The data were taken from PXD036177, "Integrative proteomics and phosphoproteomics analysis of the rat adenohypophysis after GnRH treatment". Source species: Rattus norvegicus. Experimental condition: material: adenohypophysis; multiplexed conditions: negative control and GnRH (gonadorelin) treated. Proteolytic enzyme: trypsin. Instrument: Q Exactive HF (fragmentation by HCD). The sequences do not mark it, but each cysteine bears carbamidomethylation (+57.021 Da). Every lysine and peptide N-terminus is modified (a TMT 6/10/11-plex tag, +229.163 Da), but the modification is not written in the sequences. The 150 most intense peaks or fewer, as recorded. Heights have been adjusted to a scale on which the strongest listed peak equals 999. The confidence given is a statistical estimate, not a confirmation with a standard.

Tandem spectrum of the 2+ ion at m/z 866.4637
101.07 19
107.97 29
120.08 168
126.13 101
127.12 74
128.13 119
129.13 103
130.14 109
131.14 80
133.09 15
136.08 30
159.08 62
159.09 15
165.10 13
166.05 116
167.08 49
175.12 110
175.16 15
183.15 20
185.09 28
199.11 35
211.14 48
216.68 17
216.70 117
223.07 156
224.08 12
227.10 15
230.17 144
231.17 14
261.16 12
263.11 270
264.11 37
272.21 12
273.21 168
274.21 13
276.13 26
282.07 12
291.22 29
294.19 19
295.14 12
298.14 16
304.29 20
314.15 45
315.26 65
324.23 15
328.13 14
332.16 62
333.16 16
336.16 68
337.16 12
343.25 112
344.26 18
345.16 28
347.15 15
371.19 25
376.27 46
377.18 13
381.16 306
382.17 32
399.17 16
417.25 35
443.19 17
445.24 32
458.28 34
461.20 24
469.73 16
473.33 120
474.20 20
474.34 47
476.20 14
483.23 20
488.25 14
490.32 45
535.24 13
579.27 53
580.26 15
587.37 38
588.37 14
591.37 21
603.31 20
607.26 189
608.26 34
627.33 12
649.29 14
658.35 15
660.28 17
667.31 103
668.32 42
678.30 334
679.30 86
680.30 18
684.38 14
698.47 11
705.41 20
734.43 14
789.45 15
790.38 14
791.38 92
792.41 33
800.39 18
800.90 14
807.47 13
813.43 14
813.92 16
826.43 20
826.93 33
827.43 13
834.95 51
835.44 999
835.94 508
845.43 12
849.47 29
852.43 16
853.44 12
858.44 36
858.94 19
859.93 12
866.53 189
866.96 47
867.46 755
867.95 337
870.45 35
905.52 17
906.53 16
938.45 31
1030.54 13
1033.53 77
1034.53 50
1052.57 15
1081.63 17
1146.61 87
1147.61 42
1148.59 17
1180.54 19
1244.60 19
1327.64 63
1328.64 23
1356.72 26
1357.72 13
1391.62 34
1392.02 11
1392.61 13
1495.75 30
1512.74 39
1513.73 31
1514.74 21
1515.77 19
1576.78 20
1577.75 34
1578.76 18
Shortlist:
- VEPEWYIPIIPM(ox) (tentative, 50%)
- VEPEWYIPIIP(ox)M (doubtful, 5%)
The fragments leave the site open.
Measured neutral mass: 1730.913 Da
Interpreted peaks for the leading candidate: 126.13: tag reporter | 127.12: tag reporter | 128.13: tag reporter | 129.13: tag reporter | 130.14: tag reporter | 131.14: tag reporter | 136.08: Y immonium | 159.09: W immonium | 166.05: y1 | 199.11: y2-CH4SO | 230.17: whole tag | 231.17: whole tag 13C | 263.11: y2 | 264.11: y2 13C | 458.28: b2 | 684.38: b4 | 852.43: b5-H2O | 853.44: b5-H2O 13C | 870.45: b5 | 1033.53: b6 | 1034.53: b6 13C | 1146.61: b7 | 1147.61: b7 13C | 1356.72: b9 | 1357.72: b9 13C